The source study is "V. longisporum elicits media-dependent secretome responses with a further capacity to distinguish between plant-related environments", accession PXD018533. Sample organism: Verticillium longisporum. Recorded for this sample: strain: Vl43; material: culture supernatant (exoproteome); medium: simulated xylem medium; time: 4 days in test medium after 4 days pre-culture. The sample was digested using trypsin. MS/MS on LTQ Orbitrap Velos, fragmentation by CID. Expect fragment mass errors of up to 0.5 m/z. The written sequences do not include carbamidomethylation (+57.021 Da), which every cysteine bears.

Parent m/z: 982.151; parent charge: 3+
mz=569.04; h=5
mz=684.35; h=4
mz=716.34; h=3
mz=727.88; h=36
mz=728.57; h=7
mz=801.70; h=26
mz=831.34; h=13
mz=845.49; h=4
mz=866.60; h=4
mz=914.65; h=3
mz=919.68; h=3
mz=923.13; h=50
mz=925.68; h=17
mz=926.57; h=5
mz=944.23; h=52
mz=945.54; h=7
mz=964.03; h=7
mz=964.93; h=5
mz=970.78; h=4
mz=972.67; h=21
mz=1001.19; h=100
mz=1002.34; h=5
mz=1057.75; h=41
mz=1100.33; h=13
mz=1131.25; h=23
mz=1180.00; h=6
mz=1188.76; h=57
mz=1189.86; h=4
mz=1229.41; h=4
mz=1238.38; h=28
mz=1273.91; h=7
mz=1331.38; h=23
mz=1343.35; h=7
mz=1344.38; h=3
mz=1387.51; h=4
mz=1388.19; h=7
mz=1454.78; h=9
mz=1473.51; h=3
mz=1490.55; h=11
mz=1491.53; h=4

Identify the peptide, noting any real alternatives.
{"AVIDAVDFLGVNEFPYYENDKGNNIK": 0.99}

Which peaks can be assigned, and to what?
b10 or y17(2+) at 1001.19, y20(2+) at 1188.76, b9 at 944.23, y15(2+) at 923.13, y18(2+) at 1057.75, y12(2+) at 727.88, y21(2+) at 1238.38, y13(2+) at 801.70, y19(2+) at 1131.25, y23(2+) at 1331.38, y16(2+) at 972.67, y24(3+) at 925.68, b11 at 1100.33, b8 at 831.34, b14 at 1490.55, b13 at 1343.35, b6 at 569.04, b14 isotope at 1491.53, y24(2+) at 1387.51, b13 isotope at 1344.38, b14-NH3 at 1473.51